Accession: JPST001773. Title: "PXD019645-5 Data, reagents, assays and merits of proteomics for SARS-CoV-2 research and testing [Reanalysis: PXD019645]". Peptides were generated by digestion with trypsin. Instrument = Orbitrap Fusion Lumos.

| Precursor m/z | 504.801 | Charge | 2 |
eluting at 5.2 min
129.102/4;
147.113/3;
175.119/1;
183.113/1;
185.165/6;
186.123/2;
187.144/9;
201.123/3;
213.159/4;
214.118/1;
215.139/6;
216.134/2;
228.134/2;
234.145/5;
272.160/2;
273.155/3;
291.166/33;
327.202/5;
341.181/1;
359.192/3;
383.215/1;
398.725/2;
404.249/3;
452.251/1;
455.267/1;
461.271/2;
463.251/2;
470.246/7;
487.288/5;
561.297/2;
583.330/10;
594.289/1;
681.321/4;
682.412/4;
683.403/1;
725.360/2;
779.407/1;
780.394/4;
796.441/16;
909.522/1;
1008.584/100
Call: VLNVISHAR
Confidence: 0.99
PTMs: none
Elemental formula: C44H77N15O12
Calculated monoisotopic mass: 1007.5876 Da
Share of listed intensity explained: 20%
Stretches of unproven order: H7-A8
Fragment assignments: y1 +R = 175.119, y3 +HA = 383.215, y4 +S = 470.246, y5 +I = 583.330, y7 +NV = 796.441, y7^2+ = 398.725, y8 +L = 909.522, y8^2+ = 455.267, b2 +VL = 213.159, b3 +N = 327.202, a2 = 185.165